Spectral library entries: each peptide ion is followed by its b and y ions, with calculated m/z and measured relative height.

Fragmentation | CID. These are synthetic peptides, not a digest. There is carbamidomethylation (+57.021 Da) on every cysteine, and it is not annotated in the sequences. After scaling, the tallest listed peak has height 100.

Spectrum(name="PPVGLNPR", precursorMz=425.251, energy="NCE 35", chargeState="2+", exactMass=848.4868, peakList=[(175.119, 3, "y1"), (195.113, 3, "b2"), (272.172, 4, "y2"), (278.664, 2, "y5++"), (294.181, 5, "b3"), (328.198, 3, "y6++"), (351.203, 1, "b4"), (376.724, 100, "y7++"), (386.215, 6, "y3"), (464.287, 3, "b5"), (499.299, 5, "y4"), (556.320, 36, "y5"), (578.330, 2, "b6"), (655.389, 18, "y6"), (752.441, 30, "y7")])

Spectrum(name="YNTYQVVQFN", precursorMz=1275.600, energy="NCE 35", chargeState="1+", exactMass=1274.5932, peakList=[(408.188, 1, "y3"), (507.256, 4, "y4"), (606.325, 5, "y5"), (670.283, 7, "b5"), (734.383, 11, "y6"), (769.352, 21, "b6"), (868.420, 37, "b7"), (897.446, 3, "y7"), (996.479, 41, "b8"), (998.494, 7, "y8"), (1112.537, 2, "y9"), (1143.547, 100, "b9")])

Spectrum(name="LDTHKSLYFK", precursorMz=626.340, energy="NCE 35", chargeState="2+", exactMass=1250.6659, peakList=[(229.118, 2, "b2"), (294.181, 8, "y2"), (457.245, 6, "y3"), (461.761, 15, "y7++"), (467.225, 7, "b4"), (479.753, 2, "b8++"), (512.285, 100, "y8++"), (553.287, 7, "b9++"), (570.329, 18, "y4"), (595.320, 14, "b5"), (657.361, 22, "y5"), (682.352, 2, "b6"), (785.456, 20, "y6"), (795.436, 4, "b7"), (922.515, 7, "y7"), (958.499, 11, "b8"), (1023.562, 4, "y8"), (1105.568, 13, "b9")])

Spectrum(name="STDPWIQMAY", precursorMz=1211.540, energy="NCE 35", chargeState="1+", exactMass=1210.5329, peakList=[(512.217, 6, "y4"), (587.246, 2, "b5"), (625.301, 3, "y5"), (700.330, 22, "b6"), (811.381, 3, "y6"), (828.389, 20, "b7"), (908.433, 22, "y7"), (959.429, 50, "b8"), (1023.460, 4, "y8"), (1030.466, 100, "b9")])

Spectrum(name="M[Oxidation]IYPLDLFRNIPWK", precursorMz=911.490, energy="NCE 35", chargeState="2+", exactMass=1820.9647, peakList=[(333.192, 4, "y2"), (424.190, 20, "b3"), (430.245, 44, "y3"), (521.243, 4, "b4"), (537.316, 3, "y8++"), (543.329, 3, "y4"), (583.307, 1, "b9++"), (634.327, 4, "b5"), (640.329, 6, "b10++"), (651.372, 4, "y10++"), (657.372, 6, "y5"), (696.871, 4, "b11++"), (699.898, 50, "y11++"), (745.397, 5, "b12++"), (749.354, 12, "b6"), (781.430, 45, "y12++"), (813.473, 10, "y6"), (838.437, 47, "b13++"), (862.438, 13, "b7"), (960.541, 9, "y7"), (1009.506, 2, "b8"), (1073.625, 35, "y8"), (1165.607, 4, "b9"), (1188.652, 7, "y9"), (1279.650, 4, "b10"), (1301.736, 7, "y10"), (1392.734, 100, "b11"), (1398.789, 50, "y11"), (1489.787, 1, "b12"), (1561.853, 7, "y12"), (1674.937, 1, "y13"), (1675.866, 5, "b13")])

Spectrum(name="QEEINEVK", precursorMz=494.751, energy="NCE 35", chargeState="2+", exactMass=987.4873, peakList=[(147.113, 10, "y1"), (246.181, 55, "y2"), (258.108, 10, "b2"), (366.200, 10, "y6++"), (375.224, 35, "y3"), (387.151, 5, "b3"), (489.267, 100, "y4"), (602.351, 35, "y5"), (731.393, 25, "y6"), (743.321, 10, "b6")])

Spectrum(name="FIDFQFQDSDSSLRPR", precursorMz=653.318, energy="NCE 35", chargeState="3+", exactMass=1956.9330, peakList=[(261.160, 4, "b2"), (358.214, 2, "y6++"), (376.187, 4, "b3"), (459.244, 2, "y8++"), (516.757, 2, "y9++"), (523.255, 2, "b4"), (580.786, 4, "y10++"), (715.421, 1, "y6"), (718.350, 10, "y12++"), (791.884, 15, "y13++"), (849.398, 100, "y14++"), (905.940, 4, "y15++")])

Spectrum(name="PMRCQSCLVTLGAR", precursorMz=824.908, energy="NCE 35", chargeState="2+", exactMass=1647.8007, peakList=[(246.156, 4, "y2"), (303.178, 22, "y3"), (385.202, 39, "b3"), (416.262, 26, "y4"), (460.680, 17, "b7++"), (517.309, 96, "y5"), (545.232, 17, "b4"), (552.795, 9, "y10++"), (566.757, 13, "b9++"), (616.378, 39, "y6"), (617.280, 17, "b10++"), (632.810, 9, "y11++"), (673.291, 35, "b5"), (702.333, 57, "b12++"), (710.861, 35, "y12++"), (729.462, 35, "y7"), (737.852, 9, "b13++"), (760.323, 22, "b6"), (776.381, 26, "y13++"), (889.492, 39, "y8"), (920.354, 9, "b7"), (976.524, 91, "y9"), (1033.438, 43, "b8"), (1104.583, 70, "y10"), (1132.506, 57, "b9"), (1233.554, 26, "b10"), (1264.614, 100, "y11"), (1346.638, 17, "b11"), (1403.659, 39, "b12"), (1474.696, 43, "b13")])

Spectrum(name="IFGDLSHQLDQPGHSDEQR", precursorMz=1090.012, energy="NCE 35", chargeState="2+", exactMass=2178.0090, peakList=[(432.220, 15, "y3"), (433.208, 4, "b4"), (527.239, 1, "y9++"), (547.247, 3, "y4"), (634.279, 14, "y5"), (641.295, 2, "y11++"), (704.846, 1, "b13++"), (770.383, 14, "b7"), (771.338, 13, "y6"), (773.853, 4, "y13++"), (817.369, 9, "y14++"), (828.359, 20, "y7"), (874.405, 33, "b16++"), (898.442, 20, "b8"), (925.412, 100, "y8"), (931.425, 4, "y16++"), (959.936, 7, "y17++"), (1002.956, 2, "b18++"), (1011.526, 19, "b9"), (1033.470, 7, "y18++"), (1053.471, 66, "y9"), (1126.553, 93, "b10"), (1168.498, 23, "y10"), (1254.611, 52, "b11"), (1281.582, 24, "y11"), (1351.664, 3, "b12"), (1408.686, 3, "b13"), (1409.640, 16, "y12"), (1545.745, 10, "b14"), (1546.699, 14, "y13"), (1632.776, 3, "b15"), (1633.731, 5, "y14"), (1747.803, 13, "b16"), (1876.846, 6, "b17")])